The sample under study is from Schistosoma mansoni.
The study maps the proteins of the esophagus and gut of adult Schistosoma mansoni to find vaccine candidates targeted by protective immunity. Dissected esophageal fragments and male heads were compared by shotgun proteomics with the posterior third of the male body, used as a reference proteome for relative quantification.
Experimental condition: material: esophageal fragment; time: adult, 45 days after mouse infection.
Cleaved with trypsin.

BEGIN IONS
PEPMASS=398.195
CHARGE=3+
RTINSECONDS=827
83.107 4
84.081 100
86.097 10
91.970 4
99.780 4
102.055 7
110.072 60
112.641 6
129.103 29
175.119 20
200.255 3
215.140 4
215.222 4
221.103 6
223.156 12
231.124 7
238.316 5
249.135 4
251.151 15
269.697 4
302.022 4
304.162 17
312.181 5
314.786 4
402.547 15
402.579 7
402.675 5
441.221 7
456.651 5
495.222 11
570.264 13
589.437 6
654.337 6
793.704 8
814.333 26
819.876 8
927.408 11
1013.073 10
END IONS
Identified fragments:
- y1, 175.119
- y2, 304.162
- y3, 441.221
- y4, 570.264
- y6, 814.333
- b2-NH3, 249.135
- int HLED, 495.222
- imm K-NH3, 84.081
- imm L/I, 86.097
- imm E, 102.055
- imm H, 110.072
Putative peptide: KHLEDEHER (99%)
Modifications: none
Monoisotopic mass: 1191.5632 Da
Explained intensity: 58%
Backbone bonds with an ion: 5 of 8
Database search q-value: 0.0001
Protein match: ATP synthase F1 subunit epsilon (G4VN13)
Species: Schistosoma mansoni
Residues the ladder does not order: K1-L3, E4-D5